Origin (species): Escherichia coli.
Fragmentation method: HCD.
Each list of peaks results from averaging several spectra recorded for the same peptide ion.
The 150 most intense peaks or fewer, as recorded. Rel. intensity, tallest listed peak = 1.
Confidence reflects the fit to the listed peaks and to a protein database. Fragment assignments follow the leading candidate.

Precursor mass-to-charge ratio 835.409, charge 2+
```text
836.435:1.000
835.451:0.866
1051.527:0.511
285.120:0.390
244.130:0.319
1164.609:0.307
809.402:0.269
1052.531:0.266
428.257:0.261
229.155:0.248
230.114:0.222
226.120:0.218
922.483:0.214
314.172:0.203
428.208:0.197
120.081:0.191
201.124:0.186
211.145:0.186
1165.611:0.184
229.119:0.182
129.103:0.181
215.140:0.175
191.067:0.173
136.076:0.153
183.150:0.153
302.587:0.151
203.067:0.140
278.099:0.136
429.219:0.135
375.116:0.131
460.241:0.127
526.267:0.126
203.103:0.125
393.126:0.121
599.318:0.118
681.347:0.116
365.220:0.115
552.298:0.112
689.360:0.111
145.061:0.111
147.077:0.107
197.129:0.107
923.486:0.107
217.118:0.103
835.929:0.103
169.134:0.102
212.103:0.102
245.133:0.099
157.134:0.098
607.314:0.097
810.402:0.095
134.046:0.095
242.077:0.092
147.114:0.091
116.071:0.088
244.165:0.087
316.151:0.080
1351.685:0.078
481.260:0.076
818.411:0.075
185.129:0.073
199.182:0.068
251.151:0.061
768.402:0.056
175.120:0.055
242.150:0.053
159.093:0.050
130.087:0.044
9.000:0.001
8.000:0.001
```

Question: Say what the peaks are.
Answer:
- 134.046: y(1)
- 191.067: y(2)
- 278.099: y(3)
- 393.126: y(4)
- 481.260: b(4)
- 552.298: b(5)
- 681.347: b(6)
- 809.402: b(7)
- 922.483: b(8)
- 1051.527: b(9)
- 526.267: b(9)^2+
- 1164.609: b(10)
- 375.116: y(4)-H2O
- 316.151: internal IDS
- 810.402: b(7) isotope
- 923.486: b(8) isotope
- 1052.531: b(9) isotope
- 1165.611: b(10) isotope

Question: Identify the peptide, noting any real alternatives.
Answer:
#1 MVLHAEQIELIDSGD (very strong)

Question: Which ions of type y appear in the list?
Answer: y1, y2, y3 and y4.

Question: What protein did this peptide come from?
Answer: Replication restart protein PriB (priB, P07013), residues 90 to 104.